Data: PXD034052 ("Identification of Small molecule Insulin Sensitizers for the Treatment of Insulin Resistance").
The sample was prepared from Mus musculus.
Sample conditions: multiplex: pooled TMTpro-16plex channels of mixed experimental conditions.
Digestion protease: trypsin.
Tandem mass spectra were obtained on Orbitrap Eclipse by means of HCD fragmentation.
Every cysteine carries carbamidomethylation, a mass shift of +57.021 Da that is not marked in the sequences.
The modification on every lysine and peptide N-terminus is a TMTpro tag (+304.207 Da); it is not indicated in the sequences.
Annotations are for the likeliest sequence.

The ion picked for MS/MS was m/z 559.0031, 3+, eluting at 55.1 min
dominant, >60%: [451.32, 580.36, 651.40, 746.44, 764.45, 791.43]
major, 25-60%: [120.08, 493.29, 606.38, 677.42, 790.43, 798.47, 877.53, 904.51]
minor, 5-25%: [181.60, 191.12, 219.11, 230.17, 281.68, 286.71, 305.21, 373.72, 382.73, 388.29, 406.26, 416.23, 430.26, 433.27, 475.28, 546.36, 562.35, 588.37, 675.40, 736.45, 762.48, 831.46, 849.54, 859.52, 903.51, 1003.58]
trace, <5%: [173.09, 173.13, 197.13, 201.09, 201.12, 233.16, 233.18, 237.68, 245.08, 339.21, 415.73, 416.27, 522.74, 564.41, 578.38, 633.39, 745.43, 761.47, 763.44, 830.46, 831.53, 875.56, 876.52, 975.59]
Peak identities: 746.44 (b5-18) | 764.45 (b5) | 451.32 (y1) | 580.36 (y2) | 651.40 (y3) | 120.08 (Imm-F) | 677.42 (b4) | 606.38 (b3) | 877.53 (b6) | 798.47 (y4) | 493.29 (b2) | 859.52 (b6-18) | 562.35 (y2-18) | 191.12 (int. FA-28) | 305.21 (tag ion) | 475.28 (b2-18) | 849.54 (a6) | 219.11 (int. FA) | 406.26 (b1) | 736.45 (a5) | 281.68 (y2-18^2+) | 588.37 (b3-18) | 578.38 (a3) | 201.12 (int. SL) | 633.39 (y3-18) | 201.09 (int. AE) | 173.13 (int. SL-28) | 173.09 (int. AE-28)
Plausible peptides:
  TSLASLFAEK | 99%
PTMs: only the fixed ones
Calculated monoisotopic mass: 1673.9849 Da
Error: +1.5 ppm
Share of listed intensity explained: 68%
Organism: Mus musculus
Neutral mass: 1673.987 Da
Residues the ladder does not order: none